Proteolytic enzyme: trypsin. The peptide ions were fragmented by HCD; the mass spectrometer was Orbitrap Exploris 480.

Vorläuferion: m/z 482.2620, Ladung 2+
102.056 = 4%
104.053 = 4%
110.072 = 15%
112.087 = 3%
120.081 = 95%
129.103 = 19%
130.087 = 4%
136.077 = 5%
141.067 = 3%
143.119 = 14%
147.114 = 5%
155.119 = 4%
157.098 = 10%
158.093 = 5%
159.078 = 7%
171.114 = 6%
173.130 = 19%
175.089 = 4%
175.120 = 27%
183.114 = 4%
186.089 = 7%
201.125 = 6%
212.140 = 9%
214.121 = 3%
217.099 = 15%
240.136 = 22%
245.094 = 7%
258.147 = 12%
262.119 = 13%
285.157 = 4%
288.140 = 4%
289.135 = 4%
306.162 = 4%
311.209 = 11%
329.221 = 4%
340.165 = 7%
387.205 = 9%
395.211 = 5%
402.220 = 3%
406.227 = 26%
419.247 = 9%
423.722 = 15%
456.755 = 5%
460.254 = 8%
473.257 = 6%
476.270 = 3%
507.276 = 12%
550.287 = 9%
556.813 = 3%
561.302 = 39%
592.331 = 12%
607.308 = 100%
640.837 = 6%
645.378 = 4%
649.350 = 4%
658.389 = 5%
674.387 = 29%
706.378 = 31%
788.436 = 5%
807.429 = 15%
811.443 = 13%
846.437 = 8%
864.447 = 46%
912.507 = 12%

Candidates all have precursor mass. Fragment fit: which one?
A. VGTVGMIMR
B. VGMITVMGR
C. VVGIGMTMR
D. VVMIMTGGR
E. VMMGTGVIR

Answer: A
Per candidate, the matched b and y ions number 10 for A, 5 for B, 3 for C, 2 for D and 2 for E.

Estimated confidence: secure
Annotated peaks:
104.05,imm(M)
112.09,imm(R-NH3)
129.10,a2
141.07,int(GT-H2O)
157.10,b2
158.09,y1-NH3
159.08,int(GT)
173.13,int(TV-CO)
175.12,y1
183.11,int(TV-H2O)
201.13,int(TV)
240.14,b3-H2O
258.15,b3
288.14,int(VGM)
289.14,y2-NH3
306.16,y2
395.21,y7-H2O^2
402.22,y3-NH3
419.25,y3
423.72,y8-H2O^2
473.26,parent-H2O^2
550.29,y4
607.31,y5
706.38,y6
807.43,y7
846.44,y8-H2O
864.45,y8